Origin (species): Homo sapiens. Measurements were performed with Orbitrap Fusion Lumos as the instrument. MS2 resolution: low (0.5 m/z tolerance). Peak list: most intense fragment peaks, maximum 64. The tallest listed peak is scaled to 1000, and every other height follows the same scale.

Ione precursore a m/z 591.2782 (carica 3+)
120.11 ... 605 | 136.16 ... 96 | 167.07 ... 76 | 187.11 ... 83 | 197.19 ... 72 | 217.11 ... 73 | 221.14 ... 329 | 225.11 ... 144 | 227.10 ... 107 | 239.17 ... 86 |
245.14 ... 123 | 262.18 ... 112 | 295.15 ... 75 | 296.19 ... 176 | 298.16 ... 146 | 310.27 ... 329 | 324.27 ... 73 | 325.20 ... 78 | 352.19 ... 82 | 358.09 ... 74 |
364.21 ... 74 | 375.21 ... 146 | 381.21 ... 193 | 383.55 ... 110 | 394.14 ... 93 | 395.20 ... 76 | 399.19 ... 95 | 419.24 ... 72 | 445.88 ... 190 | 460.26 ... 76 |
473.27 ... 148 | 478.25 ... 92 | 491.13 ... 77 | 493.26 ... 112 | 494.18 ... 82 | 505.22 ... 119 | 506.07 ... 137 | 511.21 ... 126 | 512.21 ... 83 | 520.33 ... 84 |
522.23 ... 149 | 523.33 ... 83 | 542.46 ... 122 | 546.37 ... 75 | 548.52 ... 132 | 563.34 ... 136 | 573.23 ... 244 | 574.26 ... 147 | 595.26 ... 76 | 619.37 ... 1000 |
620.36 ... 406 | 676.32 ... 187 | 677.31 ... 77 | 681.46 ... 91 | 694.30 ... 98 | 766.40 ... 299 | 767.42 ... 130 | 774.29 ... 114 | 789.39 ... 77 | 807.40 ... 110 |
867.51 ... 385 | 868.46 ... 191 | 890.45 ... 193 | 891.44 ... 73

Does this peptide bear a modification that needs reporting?
Yes, namely phosphorylation on S1.

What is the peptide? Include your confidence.
S[Phospho]PEPEATLTFPFLDK
Confidence: 0.99

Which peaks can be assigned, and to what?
{"120.11": "imm(F)", "167.07": "b2-98", "245.14": "y2-17", "262.18": "y2", "296.19": "b3-98", "310.27": "y5^2+", "375.21": "y3", "394.14": "b3", "491.13": "b4", "522.23": "y4 or b5-98", "619.37": "y5", "620.36": "y5 isotope", "694.30": "b7-98", "766.40": "y6", "767.42": "y6 isotope", "774.29": "b7-18", "807.40": "b8-98", "867.51": "y7", "868.46": "y7 isotope"}

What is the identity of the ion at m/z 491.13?
Ion: b4. m/z: 491.13. Corresponds to the first 4 residues (SPEP), charge 1+.

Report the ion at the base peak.
m/z 619.37: y5, the last 5 residues (PFLDK), charge 1+.

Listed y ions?
y2, y3, y5, y6 and y7.